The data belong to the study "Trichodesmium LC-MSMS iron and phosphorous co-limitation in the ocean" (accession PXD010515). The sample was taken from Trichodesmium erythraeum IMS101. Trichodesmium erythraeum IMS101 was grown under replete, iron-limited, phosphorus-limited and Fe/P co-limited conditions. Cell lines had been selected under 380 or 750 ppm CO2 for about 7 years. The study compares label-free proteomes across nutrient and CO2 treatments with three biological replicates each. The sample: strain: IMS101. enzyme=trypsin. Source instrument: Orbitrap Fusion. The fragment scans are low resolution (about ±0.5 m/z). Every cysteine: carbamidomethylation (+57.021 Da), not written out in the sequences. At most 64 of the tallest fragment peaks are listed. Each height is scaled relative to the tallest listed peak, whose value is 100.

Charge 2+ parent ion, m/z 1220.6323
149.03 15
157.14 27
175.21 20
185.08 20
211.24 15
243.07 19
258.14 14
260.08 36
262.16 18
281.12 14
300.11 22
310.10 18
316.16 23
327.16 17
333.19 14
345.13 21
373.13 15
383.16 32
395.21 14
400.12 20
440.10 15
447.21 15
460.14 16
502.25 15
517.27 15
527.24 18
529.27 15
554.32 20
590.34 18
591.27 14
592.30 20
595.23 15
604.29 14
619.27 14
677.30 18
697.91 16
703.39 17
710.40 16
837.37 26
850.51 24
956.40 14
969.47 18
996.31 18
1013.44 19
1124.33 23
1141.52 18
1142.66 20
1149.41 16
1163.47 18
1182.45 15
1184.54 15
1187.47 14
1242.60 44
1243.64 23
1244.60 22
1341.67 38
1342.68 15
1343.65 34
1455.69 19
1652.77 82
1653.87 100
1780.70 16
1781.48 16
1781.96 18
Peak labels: 157.14 is a2, 175.21 is y1, 185.08 is b2, 262.16 is y2, 316.16 is b3, 590.34 is y5, 703.39 is y6, 850.51 is y7, 969.47 is b9-NH3, 1013.44 is y8, 1141.52 is y9, 1242.60 is y10, 1243.64 is y10 iso1, 1341.67 is y11, 1342.68 is y11 iso1, 1652.77 is y14, 1653.87 is y14 iso1
Best match: AIMQSEQPTLVTQYFLSQLSR (99%)
Modifications: none; Formula: C108H174N28O34S; Monoisotopic mass: 2439.2468 Da; Error: +1.3 ppm; Bonds covered: 12 of 20; Protein match: Thiamine-phosphate synthase (thiE, Q111P4); Protein positions: 326-346; Precursor neutral mass: 2439.250 Da